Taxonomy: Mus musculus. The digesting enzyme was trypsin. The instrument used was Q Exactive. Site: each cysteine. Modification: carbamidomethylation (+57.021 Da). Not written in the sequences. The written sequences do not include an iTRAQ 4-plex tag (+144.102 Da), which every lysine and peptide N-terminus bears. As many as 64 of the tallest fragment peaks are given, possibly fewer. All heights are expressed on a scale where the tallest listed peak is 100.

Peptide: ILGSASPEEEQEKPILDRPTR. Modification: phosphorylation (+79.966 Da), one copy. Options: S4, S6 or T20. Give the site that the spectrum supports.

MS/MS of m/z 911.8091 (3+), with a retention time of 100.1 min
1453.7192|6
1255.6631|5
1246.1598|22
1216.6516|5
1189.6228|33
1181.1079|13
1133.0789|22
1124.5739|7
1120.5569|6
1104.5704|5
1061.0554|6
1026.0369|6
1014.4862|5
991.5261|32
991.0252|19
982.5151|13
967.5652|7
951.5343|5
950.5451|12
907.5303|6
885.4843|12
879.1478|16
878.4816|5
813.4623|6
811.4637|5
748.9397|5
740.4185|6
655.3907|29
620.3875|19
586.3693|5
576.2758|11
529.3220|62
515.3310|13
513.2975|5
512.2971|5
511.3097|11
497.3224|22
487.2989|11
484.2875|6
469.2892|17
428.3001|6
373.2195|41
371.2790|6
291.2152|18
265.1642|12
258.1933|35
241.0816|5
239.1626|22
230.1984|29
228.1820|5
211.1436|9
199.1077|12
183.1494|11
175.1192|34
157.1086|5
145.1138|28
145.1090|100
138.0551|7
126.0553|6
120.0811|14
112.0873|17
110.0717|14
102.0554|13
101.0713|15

The observation of b4 at 515.3310 and b5 at 586.3693 is consistent with S6 and inconsistent with S4. The signal assigned to y3 at 373.2195, y4 at 529.3220 and y9(2+) at 620.3875 is compatible with S6 and not with T20. The peptide is ILGSAS[+79.9663]PEEEQEKPILDRPTR; the site is S6.

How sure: secure
Annotation: imm Q 101.0713 | imm E 102.0554 | imm R-NH3 112.0873 | cleaved tag 145.1090 | y1-H2O 157.1086 | y1 175.1192 | internal-PI-CO 183.1494 | internal-PT 199.1077 | internal-PI 211.1436 | a1 230.1984 | b1 258.1933 | y4(2+) 265.1642 | b2 371.2790 | y3 373.2195 | b3 428.3001 | y8(2+) 484.2875 | b4-H2O 497.3224 | y4-H2O 511.3097 | y4-NH3 512.2971 | b4 515.3310 | y4 529.3220 | b5 586.3693 | y9(2+) 620.3875 | b6-H3PO4 655.3907 | y11(2+) 748.9397 | y12(2+) 813.4623 | parent-H3PO4(3+) 879.1478 | y8-NH3 950.5451 | y8 967.5652 | y15-NH3(2+) 982.5151 | y15(2+) 991.0252 | y15(2+) M+1 991.5261 | y17-H3PO4(2+) 1061.0554 | y18-H3PO4(2+) 1104.5704 | y19-H3PO4(2+) 1133.0789 | b18(2+) 1181.1079 | y20-H3PO4(2+) 1189.6228